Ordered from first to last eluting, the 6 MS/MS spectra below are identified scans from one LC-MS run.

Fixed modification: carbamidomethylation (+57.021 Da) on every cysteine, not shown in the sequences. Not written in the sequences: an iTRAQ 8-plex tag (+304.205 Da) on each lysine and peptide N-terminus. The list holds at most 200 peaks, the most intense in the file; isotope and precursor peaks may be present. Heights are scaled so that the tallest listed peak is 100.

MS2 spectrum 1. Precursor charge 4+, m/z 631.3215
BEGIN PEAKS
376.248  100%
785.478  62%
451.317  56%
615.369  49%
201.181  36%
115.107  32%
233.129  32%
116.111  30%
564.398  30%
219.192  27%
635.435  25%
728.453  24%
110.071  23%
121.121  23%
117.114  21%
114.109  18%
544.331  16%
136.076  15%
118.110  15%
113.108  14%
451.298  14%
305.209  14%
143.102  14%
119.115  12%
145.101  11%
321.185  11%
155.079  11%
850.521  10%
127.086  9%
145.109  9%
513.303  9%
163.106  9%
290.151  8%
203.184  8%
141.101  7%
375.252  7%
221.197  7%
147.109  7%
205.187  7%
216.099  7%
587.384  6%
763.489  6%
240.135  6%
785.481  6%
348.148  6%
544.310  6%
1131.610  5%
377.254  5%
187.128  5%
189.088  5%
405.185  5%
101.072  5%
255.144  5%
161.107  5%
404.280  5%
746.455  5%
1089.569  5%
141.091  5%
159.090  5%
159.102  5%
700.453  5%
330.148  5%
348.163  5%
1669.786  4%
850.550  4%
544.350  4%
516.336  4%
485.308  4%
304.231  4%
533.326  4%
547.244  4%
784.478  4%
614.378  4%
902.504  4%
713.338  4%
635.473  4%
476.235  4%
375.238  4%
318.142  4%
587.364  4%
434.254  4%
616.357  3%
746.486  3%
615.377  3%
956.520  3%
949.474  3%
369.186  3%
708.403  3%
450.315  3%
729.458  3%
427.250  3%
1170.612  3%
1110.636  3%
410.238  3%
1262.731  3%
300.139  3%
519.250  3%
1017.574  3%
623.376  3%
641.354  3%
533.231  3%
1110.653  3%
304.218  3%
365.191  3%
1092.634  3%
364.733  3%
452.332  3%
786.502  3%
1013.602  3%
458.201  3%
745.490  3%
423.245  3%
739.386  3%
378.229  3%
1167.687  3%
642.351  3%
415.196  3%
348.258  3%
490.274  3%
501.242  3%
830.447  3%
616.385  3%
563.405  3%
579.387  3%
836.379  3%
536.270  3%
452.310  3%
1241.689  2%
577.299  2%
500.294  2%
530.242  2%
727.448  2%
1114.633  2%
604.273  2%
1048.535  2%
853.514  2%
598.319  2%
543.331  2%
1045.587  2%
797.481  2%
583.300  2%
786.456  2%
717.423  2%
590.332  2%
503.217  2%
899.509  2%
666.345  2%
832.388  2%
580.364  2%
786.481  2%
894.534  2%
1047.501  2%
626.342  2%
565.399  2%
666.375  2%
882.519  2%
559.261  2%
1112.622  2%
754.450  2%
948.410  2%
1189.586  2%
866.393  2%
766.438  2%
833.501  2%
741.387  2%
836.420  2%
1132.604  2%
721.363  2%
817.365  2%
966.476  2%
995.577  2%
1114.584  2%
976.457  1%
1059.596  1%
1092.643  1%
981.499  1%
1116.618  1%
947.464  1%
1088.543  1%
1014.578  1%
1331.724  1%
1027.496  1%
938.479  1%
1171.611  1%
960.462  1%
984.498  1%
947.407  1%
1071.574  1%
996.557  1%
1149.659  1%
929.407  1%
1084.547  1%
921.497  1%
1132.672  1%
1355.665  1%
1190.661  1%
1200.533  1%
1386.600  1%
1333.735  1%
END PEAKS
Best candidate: AHQLVMEGYTWGHEQK
Confidence: good
PTMs: only the fixed ones | Calculated monoisotopic mass: 2521.2997 Da | Precursor error: -17.0 ppm
Fragment ions: 376.248 is b(1)+ | 451.317 is y(1)+ | 115.107 is reporter ion | 116.111 is reporter ion | 110.071 is H immonium | 121.121 is reporter ion | 117.114 is reporter ion | 114.109 is reporter ion | 136.076 is Y immonium | 118.110 is reporter ion | 113.108 is reporter ion | 305.209 is tag ion | 119.115 is reporter ion | 321.185 is b(3)++ | 513.303 is b(2)+ | 377.254 is b(1)+ 13C | 159.090 is W immonium | 1669.786 is y(11)+ | 485.308 is a(2)+ | 902.504 is y(5)+ | 708.403 is y(3)+ | 1170.612 is b(8)+ | 641.354 is b(3)+ | 423.245 is y(4)++ | 348.258 is a(1)+ | 536.270 is y(6)-NH3++ | 577.299 is b(8)-NH3++ | 853.514 is b(5)+ | 754.450 is b(4)+ | 1027.496 is b(15)-H2O++ | 1171.611 is b(8)+ 13C

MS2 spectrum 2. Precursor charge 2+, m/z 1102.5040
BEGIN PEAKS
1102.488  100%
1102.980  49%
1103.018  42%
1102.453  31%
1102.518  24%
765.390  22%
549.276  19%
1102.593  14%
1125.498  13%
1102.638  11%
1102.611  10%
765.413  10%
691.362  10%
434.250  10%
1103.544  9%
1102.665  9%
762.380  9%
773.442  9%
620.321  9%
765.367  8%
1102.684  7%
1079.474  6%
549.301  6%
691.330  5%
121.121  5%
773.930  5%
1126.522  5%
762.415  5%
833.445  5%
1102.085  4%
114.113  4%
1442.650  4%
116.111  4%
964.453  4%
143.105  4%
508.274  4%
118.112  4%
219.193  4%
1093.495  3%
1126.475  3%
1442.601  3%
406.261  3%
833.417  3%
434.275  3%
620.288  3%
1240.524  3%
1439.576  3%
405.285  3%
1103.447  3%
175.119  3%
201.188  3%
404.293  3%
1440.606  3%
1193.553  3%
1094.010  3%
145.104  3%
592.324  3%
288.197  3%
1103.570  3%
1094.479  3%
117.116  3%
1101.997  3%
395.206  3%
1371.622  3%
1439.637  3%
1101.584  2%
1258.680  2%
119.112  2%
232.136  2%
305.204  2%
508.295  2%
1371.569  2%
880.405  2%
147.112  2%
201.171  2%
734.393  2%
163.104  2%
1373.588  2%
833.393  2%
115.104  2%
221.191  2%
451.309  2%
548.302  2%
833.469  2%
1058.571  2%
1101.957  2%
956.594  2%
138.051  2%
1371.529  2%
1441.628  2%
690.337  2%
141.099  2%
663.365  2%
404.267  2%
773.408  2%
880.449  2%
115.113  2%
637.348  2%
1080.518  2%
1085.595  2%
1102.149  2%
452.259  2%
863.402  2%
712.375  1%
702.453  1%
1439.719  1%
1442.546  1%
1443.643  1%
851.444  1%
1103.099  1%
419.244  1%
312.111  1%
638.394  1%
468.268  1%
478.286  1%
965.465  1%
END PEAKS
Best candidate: EDAAAAMDNMDGAELYGR
Confidence: firm
PTMs: only the fixed ones | Calculated monoisotopic mass: 2202.9828 Da | Precursor error: +4.8 ppm
Fragment ions: 765.390 is y(7)+ | 549.276 is b(2)+ | 1125.498 is y(10)+ | 691.362 is b(4)+ | 434.250 is b(1)+ | 762.380 is b(5)+ | 620.321 is b(3)+ | 691.330 is y(6)-NH3+ | 121.121 is reporter ion | 114.113 is reporter ion | 116.111 is reporter ion | 964.453 is b(7)+ | 118.112 is reporter ion | 1093.495 is prec-H2O++ | 1442.601 is y(13)+ | 406.261 is a(1)+ | 833.417 is b(6)+ | 1240.524 is y(11)+ | 175.119 is y(1)+ | 1193.553 is b(9)+ | 592.324 is a(3)+ | 117.116 is reporter ion | 395.206 is y(3)+ | 1439.637 is b(11)+ | 119.112 is reporter ion | 232.136 is y(2)+ | 508.295 is y(4)+ | 1371.569 is y(12)+ | 880.405 is y(8)+ | 734.393 is a(5)+ | 115.104 is reporter ion | 663.365 is a(4)+ | 115.113 is reporter ion | 863.402 is y(8)-NH3+ | 965.465 is b(7)+ 13C

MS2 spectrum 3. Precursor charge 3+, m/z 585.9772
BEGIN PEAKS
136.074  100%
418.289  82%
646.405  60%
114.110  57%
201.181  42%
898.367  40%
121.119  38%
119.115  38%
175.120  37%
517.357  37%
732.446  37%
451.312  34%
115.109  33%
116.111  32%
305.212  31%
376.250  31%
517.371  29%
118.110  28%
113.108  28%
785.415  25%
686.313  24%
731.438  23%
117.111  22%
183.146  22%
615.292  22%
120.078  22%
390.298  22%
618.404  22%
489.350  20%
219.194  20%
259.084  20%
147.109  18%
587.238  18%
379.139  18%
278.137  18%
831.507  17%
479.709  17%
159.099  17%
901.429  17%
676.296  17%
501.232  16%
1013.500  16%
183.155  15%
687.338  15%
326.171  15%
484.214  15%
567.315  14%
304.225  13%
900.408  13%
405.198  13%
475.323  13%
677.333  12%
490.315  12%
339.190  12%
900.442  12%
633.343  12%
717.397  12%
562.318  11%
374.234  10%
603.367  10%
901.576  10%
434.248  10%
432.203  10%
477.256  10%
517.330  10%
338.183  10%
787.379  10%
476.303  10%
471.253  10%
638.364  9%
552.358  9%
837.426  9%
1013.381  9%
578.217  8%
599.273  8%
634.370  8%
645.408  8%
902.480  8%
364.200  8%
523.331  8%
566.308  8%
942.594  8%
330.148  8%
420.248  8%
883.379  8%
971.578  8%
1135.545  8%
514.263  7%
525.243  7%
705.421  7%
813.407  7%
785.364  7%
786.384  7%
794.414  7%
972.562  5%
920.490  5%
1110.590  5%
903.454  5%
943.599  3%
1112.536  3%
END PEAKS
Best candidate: LVEPLDVANYYR
Confidence: firm
PTMs: only the fixed ones | Calculated monoisotopic mass: 1754.9510 Da | Precursor error: -23.4 ppm
Fragment ions: 136.074 is Y immonium | 418.289 is b(1)+ | 646.405 is b(3)+ | 114.110 is reporter ion | 121.119 is reporter ion | 119.115 is reporter ion | 175.120 is y(1)+ | 115.109 is reporter ion | 116.111 is reporter ion | 305.212 is tag ion | 517.371 is b(2)+ | 118.110 is reporter ion | 113.108 is reporter ion | 686.313 is y(5)+ | 117.111 is reporter ion | 615.292 is y(4)+ | 390.298 is a(1)+ | 618.404 is a(3)+ | 1013.500 is y(8)+ | 326.171 is internal VEP | 484.214 is y(3)-NH3+ | 900.408 is y(7)+ | 338.183 is y(2)+ | 883.379 is y(7)-NH3+ | 971.578 is b(6)+

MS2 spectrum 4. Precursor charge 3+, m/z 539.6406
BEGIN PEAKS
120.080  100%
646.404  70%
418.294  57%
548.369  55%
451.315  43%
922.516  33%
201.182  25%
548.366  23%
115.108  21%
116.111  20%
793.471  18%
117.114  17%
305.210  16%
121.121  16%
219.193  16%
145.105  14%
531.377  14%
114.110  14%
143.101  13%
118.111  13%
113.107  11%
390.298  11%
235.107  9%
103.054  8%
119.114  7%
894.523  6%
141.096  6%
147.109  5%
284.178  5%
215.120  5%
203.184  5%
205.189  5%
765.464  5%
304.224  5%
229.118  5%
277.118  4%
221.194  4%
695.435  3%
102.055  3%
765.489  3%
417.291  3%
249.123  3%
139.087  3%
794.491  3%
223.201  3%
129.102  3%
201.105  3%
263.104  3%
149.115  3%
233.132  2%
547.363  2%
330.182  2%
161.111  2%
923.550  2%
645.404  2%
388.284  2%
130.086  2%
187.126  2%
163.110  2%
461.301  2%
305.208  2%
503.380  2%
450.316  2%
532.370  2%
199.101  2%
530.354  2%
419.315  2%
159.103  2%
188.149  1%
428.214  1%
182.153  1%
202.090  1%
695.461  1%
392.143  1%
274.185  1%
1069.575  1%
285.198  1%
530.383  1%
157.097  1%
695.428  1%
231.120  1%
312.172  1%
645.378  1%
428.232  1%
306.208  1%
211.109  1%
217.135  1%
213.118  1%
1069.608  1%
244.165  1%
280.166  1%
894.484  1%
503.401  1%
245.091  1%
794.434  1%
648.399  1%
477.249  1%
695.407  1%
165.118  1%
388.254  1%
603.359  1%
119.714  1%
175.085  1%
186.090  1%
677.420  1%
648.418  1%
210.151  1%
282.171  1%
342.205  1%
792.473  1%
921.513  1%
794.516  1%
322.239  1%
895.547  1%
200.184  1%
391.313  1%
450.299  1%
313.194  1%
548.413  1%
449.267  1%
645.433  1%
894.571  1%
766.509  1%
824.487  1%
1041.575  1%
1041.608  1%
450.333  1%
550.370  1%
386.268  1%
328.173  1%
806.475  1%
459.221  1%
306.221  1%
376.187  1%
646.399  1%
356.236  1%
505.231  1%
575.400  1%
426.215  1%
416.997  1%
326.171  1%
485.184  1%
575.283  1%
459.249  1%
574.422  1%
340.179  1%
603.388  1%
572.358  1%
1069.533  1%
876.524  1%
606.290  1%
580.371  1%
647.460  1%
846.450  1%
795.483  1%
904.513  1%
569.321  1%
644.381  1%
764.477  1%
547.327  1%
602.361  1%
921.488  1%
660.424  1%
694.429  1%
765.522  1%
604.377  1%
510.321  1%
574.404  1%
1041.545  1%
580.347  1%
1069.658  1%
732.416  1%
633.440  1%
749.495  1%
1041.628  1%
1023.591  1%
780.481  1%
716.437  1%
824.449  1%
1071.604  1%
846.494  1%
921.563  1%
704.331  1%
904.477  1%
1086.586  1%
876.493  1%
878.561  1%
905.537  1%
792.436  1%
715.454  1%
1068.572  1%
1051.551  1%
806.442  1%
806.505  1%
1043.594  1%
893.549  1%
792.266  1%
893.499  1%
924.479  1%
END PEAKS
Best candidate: IIDFEFPK
Confidence: firm
PTMs: only the fixed ones | Calculated monoisotopic mass: 1615.9435 Da | Precursor error: -26.9 ppm
Fragment ions: 646.404 is b(3)+ | 418.294 is b(1)+ | 548.369 is y(2)+ | 451.315 is y(1)+ | 922.516 is b(5)+ | 115.108 is reporter ion | 116.111 is reporter ion | 793.471 is b(4)+ | 117.114 is reporter ion | 305.210 is tag ion | 121.121 is reporter ion | 531.377 is b(2)+ | 114.110 is reporter ion | 118.111 is reporter ion | 113.107 is reporter ion | 390.298 is a(1)+ | 119.114 is reporter ion | 894.523 is a(5)+ | 229.118 is internal ID | 277.118 is internal FE | 695.435 is y(3)+ | 102.055 is E immonium | 249.123 is internal FE-CO | 503.380 is a(2)+ | 530.354 is y(2)-H2O+ | 392.143 is internal DFE | 1069.575 is b(6)+ | 677.420 is y(3)-H2O+ | 376.187 is internal IDF

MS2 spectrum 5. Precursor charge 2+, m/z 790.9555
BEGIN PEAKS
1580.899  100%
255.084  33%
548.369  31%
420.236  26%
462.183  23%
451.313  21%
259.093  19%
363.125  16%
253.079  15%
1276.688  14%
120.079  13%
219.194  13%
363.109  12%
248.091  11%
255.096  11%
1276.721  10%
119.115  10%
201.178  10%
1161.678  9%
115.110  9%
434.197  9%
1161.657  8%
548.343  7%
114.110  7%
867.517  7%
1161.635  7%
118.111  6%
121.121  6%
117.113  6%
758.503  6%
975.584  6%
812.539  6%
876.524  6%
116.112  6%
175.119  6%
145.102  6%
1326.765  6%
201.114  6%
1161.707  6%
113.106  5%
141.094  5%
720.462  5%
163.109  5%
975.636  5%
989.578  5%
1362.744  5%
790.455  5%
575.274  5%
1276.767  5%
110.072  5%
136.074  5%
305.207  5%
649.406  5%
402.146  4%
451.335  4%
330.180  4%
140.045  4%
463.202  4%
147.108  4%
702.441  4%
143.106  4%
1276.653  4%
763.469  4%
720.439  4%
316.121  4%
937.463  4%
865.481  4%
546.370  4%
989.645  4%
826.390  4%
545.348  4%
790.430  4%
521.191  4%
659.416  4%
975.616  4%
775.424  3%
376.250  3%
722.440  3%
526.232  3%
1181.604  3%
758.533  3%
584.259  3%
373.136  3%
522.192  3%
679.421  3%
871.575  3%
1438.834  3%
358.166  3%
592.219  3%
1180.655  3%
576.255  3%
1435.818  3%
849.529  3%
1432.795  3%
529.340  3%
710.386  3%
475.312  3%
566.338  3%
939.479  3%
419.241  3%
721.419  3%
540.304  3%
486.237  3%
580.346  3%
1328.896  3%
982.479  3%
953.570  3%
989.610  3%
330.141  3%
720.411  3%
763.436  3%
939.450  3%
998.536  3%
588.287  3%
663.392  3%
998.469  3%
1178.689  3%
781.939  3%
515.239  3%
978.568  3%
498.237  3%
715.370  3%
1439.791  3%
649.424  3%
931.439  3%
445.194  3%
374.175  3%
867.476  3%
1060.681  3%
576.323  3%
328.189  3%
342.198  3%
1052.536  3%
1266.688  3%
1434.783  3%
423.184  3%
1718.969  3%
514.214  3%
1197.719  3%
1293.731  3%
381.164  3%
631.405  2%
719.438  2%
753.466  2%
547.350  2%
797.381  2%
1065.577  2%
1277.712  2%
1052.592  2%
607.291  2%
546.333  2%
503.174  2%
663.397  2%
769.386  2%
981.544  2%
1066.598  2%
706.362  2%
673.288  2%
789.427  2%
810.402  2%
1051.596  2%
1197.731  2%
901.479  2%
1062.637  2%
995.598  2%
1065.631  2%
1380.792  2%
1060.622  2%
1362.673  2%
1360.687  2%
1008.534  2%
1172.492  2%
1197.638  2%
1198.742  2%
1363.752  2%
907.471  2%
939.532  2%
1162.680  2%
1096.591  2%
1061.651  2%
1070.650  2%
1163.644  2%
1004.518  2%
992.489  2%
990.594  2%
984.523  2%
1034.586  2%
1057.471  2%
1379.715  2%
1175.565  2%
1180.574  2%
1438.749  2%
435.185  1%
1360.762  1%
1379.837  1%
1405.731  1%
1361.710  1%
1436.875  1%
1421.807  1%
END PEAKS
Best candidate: DWYGILQILR
Confidence: good
PTMs: only the fixed ones | Calculated monoisotopic mass: 1579.9029 Da | Precursor error: -4.1 ppm
Fragment ions: 1580.899 is prec+ | 420.236 is b(1)+ | 1276.688 is b(8)-NH3+ | 119.115 is reporter ion | 1161.678 is y(9)+ | 115.110 is reporter ion | 114.110 is reporter ion | 118.111 is reporter ion | 121.121 is reporter ion | 117.113 is reporter ion | 975.584 is y(8)+ | 812.539 is y(7)+ | 116.112 is reporter ion | 175.119 is y(1)+ | 113.106 is reporter ion | 136.074 is Y immonium | 305.207 is tag ion | 826.390 is b(4)+ | 529.340 is y(4)+ | 939.479 is b(5)+ | 781.939 is prec-H2O++ | 769.386 is b(3)+ | 1162.680 is y(9)+ 13C

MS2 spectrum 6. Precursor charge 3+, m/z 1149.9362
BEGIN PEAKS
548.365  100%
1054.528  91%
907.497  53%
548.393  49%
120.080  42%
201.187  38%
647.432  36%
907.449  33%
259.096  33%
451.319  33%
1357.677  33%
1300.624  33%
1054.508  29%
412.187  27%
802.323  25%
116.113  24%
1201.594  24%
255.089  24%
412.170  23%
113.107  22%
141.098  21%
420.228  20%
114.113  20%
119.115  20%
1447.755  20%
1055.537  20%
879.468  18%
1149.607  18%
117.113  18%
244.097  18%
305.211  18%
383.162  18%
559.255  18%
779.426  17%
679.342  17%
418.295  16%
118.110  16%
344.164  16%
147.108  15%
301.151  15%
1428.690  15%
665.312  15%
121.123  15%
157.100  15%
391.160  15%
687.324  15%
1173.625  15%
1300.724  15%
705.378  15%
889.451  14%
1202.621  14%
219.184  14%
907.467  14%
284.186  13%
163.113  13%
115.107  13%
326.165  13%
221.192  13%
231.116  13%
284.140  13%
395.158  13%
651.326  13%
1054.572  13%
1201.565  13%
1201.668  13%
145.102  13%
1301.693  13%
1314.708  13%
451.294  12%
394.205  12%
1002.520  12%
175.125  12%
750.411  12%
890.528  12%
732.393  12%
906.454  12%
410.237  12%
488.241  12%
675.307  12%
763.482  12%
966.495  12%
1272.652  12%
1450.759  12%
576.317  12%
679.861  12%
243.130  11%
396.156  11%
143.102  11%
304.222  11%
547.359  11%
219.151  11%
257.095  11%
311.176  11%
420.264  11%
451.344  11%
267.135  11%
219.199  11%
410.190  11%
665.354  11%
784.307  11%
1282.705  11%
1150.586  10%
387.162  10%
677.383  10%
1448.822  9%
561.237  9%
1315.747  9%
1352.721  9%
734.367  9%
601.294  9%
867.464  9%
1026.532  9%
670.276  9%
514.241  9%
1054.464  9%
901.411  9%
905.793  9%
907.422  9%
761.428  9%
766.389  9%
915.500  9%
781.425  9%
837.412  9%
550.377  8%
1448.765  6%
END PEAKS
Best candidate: DSGTLEFFVGALSEELPADQFQDVPK
Confidence: good
PTMs: only the fixed ones | Calculated monoisotopic mass: 3446.7707 Da | Precursor error: +4.7 ppm
Fragment ions: 548.365 is y(2)+ | 1054.528 is b(7)+ | 647.432 is y(3)+ | 451.319 is y(1)+ | 1357.677 is b(10)+ | 116.113 is reporter ion | 1201.594 is b(8)+ | 113.107 is reporter ion | 114.113 is reporter ion | 119.115 is reporter ion | 1055.537 is b(7)+ 13C | 879.468 is a(6)+ | 117.113 is reporter ion | 305.211 is tag ion | 118.110 is reporter ion | 121.123 is reporter ion | 391.160 is internal DQF | 889.451 is b(6)-H2O+ | 907.467 is b(6)+ | 115.107 is reporter ion | 890.528 is y(5)+ | 665.354 is b(4)+ | 1026.532 is a(7)+ | 781.425 is y(11)++

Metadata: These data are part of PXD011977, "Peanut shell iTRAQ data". Organism of origin: Arachis hypogaea. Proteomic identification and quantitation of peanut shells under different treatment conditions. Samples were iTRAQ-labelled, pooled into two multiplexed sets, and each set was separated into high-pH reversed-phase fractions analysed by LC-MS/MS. Enzymatic digestion was performed using trypsin. For these measurements the instrument was TripleTOF 5600.